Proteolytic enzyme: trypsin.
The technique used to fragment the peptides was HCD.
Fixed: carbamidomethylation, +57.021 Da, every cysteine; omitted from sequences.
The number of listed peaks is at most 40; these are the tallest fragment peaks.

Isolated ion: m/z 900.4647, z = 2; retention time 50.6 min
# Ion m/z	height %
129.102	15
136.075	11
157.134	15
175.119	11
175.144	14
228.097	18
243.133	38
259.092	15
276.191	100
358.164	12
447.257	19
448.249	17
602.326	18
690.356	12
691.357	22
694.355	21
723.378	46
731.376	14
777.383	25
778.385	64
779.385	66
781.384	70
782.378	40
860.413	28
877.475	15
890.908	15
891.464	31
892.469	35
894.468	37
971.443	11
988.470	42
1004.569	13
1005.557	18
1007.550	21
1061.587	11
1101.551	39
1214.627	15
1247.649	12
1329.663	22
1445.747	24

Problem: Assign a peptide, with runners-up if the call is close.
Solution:
- AISAQDLLQEEGELQR | 99%

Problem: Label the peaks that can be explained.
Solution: {"y1": 175.119, "y5": 602.326, "y6": 731.376, "y7": 860.413, "y8": 988.470, "y9": 1101.551, "y10": 1214.627, "y11": 1329.663, "y8-NH3": 971.443, "a2": 157.134, "precursor-H2O²⁺": 891.464}

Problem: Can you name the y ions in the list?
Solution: y1, y5, y6, y7, y8, y9, y10 and y11.

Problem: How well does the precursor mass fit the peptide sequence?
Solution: From the calculated m/z, 900.4603, an error of +4.9 ppm follows.

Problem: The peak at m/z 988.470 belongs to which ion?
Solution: The peak at m/z 988.470 is y8: the last 8 residues (QEEGELQR), charge 1+.